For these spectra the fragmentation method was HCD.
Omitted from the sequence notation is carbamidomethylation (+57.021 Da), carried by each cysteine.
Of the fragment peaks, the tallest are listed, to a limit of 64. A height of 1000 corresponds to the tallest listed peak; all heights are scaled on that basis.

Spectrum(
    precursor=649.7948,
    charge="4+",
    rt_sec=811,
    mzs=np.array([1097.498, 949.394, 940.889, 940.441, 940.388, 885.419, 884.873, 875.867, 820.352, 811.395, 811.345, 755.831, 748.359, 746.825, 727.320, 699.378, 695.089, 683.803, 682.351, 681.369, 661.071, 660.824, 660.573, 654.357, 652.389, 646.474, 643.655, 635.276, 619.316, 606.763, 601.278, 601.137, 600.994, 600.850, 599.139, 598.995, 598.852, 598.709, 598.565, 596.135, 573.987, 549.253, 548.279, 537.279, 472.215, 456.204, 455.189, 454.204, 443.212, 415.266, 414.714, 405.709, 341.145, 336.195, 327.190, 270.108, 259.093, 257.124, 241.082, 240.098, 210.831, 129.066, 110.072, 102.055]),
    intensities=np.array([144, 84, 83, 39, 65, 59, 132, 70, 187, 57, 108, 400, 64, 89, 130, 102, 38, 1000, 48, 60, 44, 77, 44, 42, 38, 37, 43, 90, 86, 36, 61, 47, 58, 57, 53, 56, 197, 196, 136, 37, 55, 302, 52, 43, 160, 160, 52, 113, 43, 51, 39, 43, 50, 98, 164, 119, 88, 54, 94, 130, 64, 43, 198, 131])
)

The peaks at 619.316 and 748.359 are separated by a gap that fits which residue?
Difference 129.043, in line with glutamate (E) (residue mass 129.043).

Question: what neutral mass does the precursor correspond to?
Mass (neutral) 2595.150 Da, computed as (m/z − 1.00728) × 4.

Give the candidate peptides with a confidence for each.
(ac)-EGSRKVEEEGSPGDPDHEASTQGR
Estimated confidence: 98%
Alternatives: none

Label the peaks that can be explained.
683.803 = y13²⁺; 755.831 = y15²⁺; 549.253 = y10²⁺; 110.072 = Imm-H; 820.352 = y16²⁺; 472.215 = b4; 456.204 = y13³⁺; 1097.498 = y10; 884.873 = y17²⁺; 102.055 = Imm-E; 727.320 = y14²⁺; 270.108 = internal-PGD; 454.204 = b4-H2O; 811.345 = y16-H2O²⁺; 699.378 = b6; 241.082 = internal-EE-H2O; 635.276 = y12²⁺; 746.825 = y15-H2O²⁺; 259.093 = internal-EE; 619.316 = y6; 949.394 = y18²⁺; 940.889 = y18-NH3²⁺; 875.867 = y17-H2O²⁺; 940.388 = y18-H2O²⁺; 748.359 = y7; 681.369 = b6-H2O; 885.419 = y8; 811.395 = b7-NH3; 455.189 = b4-NH3; 548.279 = y5; 682.351 = b6-NH3; 405.709 = b7-H2O²⁺; 443.212 = y8²⁺; 414.714 = b7²⁺; 940.441 = b8-NH3; 606.763 = y11²⁺